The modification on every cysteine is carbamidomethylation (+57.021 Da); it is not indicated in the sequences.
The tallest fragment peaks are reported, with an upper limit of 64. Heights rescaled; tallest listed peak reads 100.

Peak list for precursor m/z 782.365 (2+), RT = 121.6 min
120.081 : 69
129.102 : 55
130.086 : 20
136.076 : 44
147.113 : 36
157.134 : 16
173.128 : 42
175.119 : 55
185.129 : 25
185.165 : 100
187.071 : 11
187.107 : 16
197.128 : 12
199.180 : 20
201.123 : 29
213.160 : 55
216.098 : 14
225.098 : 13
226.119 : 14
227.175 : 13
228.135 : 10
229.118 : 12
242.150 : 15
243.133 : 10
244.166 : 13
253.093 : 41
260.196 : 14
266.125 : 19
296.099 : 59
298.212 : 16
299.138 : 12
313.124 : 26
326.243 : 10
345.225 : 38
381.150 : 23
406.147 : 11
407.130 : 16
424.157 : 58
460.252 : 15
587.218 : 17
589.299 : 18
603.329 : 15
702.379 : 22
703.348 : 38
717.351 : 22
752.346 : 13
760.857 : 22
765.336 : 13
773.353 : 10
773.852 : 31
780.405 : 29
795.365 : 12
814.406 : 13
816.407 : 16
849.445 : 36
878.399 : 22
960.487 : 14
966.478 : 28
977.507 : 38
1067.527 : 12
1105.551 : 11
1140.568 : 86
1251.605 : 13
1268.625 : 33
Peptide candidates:
  (+43.01)-DHQYQFLEDAVR (0.90)
Formula: C68H98N20O23; Explained intensity: 46%; Bond coverage: 10 of 11; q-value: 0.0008; Source protein: Transcription intermediary factor 1-beta (TRIM28, Q13263); Position in protein: 239-250; Protein's organism: Homo sapiens
Annotated peaks: y1 at 175.119, y3 at 345.225, y4 at 460.252, y5 at 589.299, y6 at 702.379, y7 at 849.445, y8 at 977.507, y9 at 1140.568, y10 at 1268.625, y11²⁺ at 703.348, b2 at 296.099, b3 at 424.157, b4 at 587.218, y8-NH3 at 960.487, y10-NH3 at 1251.605, b3-H2O at 406.147, b3-NH3 at 407.130, p-H2O²⁺ at 773.353, p-NH3²⁺ at 773.852, DA internal at 187.071, LE internal at 243.133, HQ internal at 266.125, imm(F) at 120.081, imm(Y) at 136.076

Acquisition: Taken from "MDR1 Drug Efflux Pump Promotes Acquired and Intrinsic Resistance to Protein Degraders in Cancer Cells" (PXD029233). Sample from Homo sapiens. The sample: strain: SUM159; material: cancer cells; resistance: MZ1-resistant; extract: total proteome. The sample was digested using trypsin. Fragment ions were generated by HCD.